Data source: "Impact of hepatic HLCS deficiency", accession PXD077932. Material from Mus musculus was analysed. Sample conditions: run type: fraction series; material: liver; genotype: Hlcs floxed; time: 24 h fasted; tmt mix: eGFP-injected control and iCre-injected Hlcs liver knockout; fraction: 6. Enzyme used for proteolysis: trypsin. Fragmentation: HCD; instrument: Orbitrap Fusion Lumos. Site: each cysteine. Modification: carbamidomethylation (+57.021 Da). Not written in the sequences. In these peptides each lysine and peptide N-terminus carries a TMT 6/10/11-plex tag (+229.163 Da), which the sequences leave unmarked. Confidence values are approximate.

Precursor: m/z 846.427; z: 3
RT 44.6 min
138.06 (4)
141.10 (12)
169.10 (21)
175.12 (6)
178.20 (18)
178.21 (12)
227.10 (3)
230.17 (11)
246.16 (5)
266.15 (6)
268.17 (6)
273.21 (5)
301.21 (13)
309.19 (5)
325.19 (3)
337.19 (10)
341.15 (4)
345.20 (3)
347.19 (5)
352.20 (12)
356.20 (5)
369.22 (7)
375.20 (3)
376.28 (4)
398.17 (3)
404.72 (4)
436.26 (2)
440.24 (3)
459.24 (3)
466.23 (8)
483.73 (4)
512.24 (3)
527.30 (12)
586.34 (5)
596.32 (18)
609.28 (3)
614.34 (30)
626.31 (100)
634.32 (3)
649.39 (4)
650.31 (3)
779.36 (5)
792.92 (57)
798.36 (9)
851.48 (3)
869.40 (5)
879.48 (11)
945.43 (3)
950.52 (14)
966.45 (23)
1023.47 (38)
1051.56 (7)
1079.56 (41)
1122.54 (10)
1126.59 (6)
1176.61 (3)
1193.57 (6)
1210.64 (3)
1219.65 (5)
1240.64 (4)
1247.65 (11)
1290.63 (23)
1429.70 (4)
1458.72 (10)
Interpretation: APESPPAAEPAPAVGPAGDPCPPR
How sure: 99%
Close rivals: none found
Modified residues: only the fixed ones | Elemental formula: C108[13C]4H174N29[15N]O35S | Monoisotopic mass: 2536.2583 Da | Share of listed intensity explained: 76% | Backbone bonds with an ion: 17 of 23 | Protein match: Polymerase (RNA) II (DNA directed) polypeptide M (Polr2m, A0A3B2WBC6) | Taxon: Mus musculus | Residues whose order the peaks leave open: P2-E3, P5-A7, G18-D19, P20-C21
Peak identities: int(PA-CO) (141.10), int(PA) (169.10), y1 (175.12), int(PE) (227.10), cleaved tag (230.17), int(PPA) (266.15), int(PAV) (268.17), a1 (273.21), b1 (301.21), int(PAVG) (325.19), int(PPAA) (337.19), int(PAGD) (341.15), y3-NH3 (352.20), y3 (369.22), int(PAPAV) (436.26), int(PPAAE) (466.23), y9^2 (483.73), y10^2 (512.24), b3 (527.30), a4 (586.34), b4-H2O (596.32), y5-NH3 (609.28), b4 (614.34), y5 (626.31), y7 (798.36), a7 (851.48), y8 (869.40), b7 (879.48), b8 (950.52), y9 (966.45), y10 (1023.47), a9 (1051.56), b9 (1079.56), y11 (1122.54), b10 (1176.61), y12 (1193.57), a11 (1219.65), b11 (1247.65), y13 (1290.63), y15 (1458.72)